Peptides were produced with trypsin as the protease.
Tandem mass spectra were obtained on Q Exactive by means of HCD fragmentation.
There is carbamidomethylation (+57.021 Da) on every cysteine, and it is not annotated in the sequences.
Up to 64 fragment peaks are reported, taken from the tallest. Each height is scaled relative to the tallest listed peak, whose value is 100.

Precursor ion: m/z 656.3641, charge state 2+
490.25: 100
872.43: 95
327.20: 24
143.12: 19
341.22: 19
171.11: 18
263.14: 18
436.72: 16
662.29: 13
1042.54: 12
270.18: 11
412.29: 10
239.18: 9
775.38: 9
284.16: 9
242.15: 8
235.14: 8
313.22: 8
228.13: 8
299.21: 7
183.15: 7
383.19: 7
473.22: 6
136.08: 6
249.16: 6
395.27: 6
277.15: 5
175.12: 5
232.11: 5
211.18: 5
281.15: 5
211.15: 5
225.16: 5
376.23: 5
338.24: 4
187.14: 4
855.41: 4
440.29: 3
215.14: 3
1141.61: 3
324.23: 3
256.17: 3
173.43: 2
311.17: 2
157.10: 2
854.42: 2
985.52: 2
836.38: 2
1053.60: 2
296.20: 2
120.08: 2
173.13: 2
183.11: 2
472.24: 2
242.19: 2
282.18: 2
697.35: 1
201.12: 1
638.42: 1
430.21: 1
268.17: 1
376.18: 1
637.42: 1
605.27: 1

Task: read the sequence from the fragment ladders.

Precursor neutral mass is 1310.714 Da (m/z 656.3641, charge state 2+).

y series (read from the C-terminus; start 19.018, water plus a proton):
y1 175.12: +156.10 = R
y ion 490.25: +315.13 = a gap (could be E + W, in either order)
y ion 605.27: +115.02 = D
y ion 662.29: +57.02 = G
y ion 775.38: +113.09 = L/I
y ion 872.43: +97.05 = P
y ion 985.52: +113.09 = L/I
y ion 1042.54: +57.02 = G
y ion 1141.61: +99.07 = V
MH+ exceeds the last y ion by 170.11, corresponding to a gap (could be A + V, or G + L/I, in either order)

b series, read from the N-terminus, beginning at a proton (1.007):
b2 171.11: +170.10 = a gap (could be A + V, or G + L/I, in either order)
b3 270.18: +99.07 = V
b4 327.20: +57.02 = G
b5 440.29: +113.09 = L/I

These singly charged ions give only part of the sequence: {170.10}VGLPLGD{315.13}R. Leu and Ile weigh the same, so both are written L.

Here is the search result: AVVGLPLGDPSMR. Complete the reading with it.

170.10 Da is AV, whose residues add up to 170.106.
315.13 Da is PSM, whose residues add up to 315.125.
The peptide's calculated mass is 1310.702 Da.

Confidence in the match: 90%
Interpreted peaks:
a2+	143.12
VG internal	157.10
b2+	171.11
y1+	175.12
LP-CO internal	183.15
LP internal	211.15
a3+	242.19
VVG internal	256.17
GLP internal	268.17
b3+	270.18
a4+	299.21
LPL internal	324.23
b4+	327.20
PLGD internal	383.19
a5+	412.29
y8++	436.72
b5+	440.29
y4-H2O+	472.24
y4-NH3+	473.22
y4+	490.25
y5+	605.27
y6+	662.29
y7+	775.38
y8-H2O+	854.42
y8-NH3+	855.41
y8+	872.43
y9+	985.52
y10+	1042.54
y11+	1141.61